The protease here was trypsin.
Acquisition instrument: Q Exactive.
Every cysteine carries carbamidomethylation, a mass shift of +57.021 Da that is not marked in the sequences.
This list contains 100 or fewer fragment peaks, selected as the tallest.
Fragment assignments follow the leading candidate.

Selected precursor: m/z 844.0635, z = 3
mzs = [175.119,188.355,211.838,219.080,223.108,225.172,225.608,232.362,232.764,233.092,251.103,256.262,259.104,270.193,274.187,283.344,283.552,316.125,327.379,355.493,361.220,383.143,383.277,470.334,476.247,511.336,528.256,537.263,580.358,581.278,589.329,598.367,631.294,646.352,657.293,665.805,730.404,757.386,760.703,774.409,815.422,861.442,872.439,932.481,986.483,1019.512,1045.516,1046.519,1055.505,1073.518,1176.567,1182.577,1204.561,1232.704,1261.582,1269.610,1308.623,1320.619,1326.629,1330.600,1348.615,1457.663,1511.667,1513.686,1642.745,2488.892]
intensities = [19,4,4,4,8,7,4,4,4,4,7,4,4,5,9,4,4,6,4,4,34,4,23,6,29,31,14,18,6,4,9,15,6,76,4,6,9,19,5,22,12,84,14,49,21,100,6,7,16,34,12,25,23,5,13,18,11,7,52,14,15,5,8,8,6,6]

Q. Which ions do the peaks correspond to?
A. 175.119 -> y1, 219.080 -> SM internal, 223.108 -> SY-28 internal, 233.092 -> SY-18 internal, 251.103 -> SY internal, 259.104 -> GNS internal, 270.193 -> b2, 274.187 -> y2, 316.125 -> GGNS internal, 361.220 -> y3, 383.277 -> b3, 476.247 -> y4, 511.336 -> b4, 528.256 -> b10-18^2, 537.263 -> b10^2, 580.358 -> b5-18, 589.329 -> y5, 598.367 -> b5, 631.294 -> b12^2, 646.352 -> y6, 665.805 -> b13-18^2, 757.386 -> y7-17, 774.409 -> y7, 815.422 -> b7, 861.442 -> y8, 872.439 -> b8, 932.481 -> y9, 986.483 -> b9, 1019.512 -> y10, 1045.516 -> a10, 1046.519 -> a10 M+1, 1055.505 -> b10-18, 1073.518 -> b10, 1176.567 -> a11, 1182.577 -> y11, 1204.561 -> b11, 1261.582 -> b12, 1269.610 -> y12, 1308.623 -> y13-18, 1320.619 -> a13, 1326.629 -> y13, 1330.600 -> b13-18, 1348.615 -> b13, 1457.663 -> y14, 1511.667 -> b14

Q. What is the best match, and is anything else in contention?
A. RILQSCGGNSMGSYSASQGIDSVR
P(correct): 99%

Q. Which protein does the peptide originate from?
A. alanine transaminase (gpt, A0A8C4HGV0), residues 188 to 211; the same sequence is also encoded elsewhere (other genes: 1).

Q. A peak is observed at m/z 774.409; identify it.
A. That's y7 at m/z 774.409, in other words the last 7 residues (QGIDSVR), charge 1+.

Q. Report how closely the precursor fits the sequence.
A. With a calculated m/z of 844.0639, the error comes to -0.5 ppm.

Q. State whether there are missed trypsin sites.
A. Yes, 1: after R1.